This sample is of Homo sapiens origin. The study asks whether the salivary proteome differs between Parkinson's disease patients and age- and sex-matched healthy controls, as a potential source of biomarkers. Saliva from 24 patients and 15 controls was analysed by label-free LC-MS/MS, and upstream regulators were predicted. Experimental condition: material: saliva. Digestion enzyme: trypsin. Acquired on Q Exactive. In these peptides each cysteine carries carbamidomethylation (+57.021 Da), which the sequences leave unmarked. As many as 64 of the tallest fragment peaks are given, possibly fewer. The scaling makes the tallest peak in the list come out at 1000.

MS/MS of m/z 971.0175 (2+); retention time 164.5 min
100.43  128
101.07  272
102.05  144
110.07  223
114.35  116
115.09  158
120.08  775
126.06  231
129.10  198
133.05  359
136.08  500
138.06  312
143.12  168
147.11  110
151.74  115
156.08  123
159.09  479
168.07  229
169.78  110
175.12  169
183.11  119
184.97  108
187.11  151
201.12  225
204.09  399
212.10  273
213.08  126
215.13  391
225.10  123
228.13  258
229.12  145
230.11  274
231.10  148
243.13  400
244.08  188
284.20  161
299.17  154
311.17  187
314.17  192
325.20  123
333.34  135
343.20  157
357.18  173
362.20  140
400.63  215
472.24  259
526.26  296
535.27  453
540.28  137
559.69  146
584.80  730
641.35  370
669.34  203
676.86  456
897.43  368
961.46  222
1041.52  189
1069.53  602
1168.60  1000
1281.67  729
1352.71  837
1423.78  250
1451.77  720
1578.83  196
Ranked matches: {"SVRPNDEVTAVLAVQTEL": "99%"}
PTMs: none; Monoisotopic mass: 1940.0215 Da; Precursor mass error: -0.5 ppm; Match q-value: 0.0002; Source protein: Prolactin-inducible protein (PIP, P12273); Residues: 45-62; Organism: Homo sapiens; Neutral mass: 1940.020 Da; Cleavage: one end was not made by the enzyme
Ion assignments: y3 = 362.20; b2 = 187.11; b3 = 343.20; b6 = 669.34; b8 = 897.43; b10 = 1069.53; b10(2+) = 535.27; b11 = 1168.60; b11(2+) = 584.80; b12 = 1281.67; b12(2+) = 641.35; b13 = 1352.71; b13(2+) = 676.86; b14 = 1451.77; y2-H2O = 243.13; y4-H2O = 472.24; b3-H2O = 325.20; b10-H2O(2+) = 526.26; internal VT-H2O = 183.11; internal VT = 201.12; internal PN = 212.10; internal VQ = 228.13; internal EV = 229.12; internal QT = 230.11; internal TE = 231.10; internal AVL = 284.20; internal AVQ = 299.17; Q immonium = 101.07; E immonium = 102.05